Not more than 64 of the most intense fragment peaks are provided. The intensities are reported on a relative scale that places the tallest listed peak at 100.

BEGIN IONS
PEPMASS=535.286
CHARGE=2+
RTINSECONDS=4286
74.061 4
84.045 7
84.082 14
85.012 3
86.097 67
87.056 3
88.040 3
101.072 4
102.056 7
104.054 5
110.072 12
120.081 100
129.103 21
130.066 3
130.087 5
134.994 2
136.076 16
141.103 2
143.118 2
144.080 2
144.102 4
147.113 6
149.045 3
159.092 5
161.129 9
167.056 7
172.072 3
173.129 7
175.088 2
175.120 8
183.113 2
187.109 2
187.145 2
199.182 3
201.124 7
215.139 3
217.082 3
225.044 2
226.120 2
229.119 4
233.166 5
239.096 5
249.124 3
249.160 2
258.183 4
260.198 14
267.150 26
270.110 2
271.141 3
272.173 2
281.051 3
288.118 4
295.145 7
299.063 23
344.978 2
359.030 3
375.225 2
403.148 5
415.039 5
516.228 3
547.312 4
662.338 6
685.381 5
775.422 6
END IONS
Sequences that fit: no peptide assigned
Observed mass: 1068.557 Da

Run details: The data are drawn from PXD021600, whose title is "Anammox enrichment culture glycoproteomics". Species listed for the study: Candidatus Kuenenia stuttgartensis and Candidatus Brocadia sapporoensis. Experimental condition: material: enrichment culture biomass. Peptides were generated by digestion with trypsin. These are HCD spectra acquired on Q Exactive.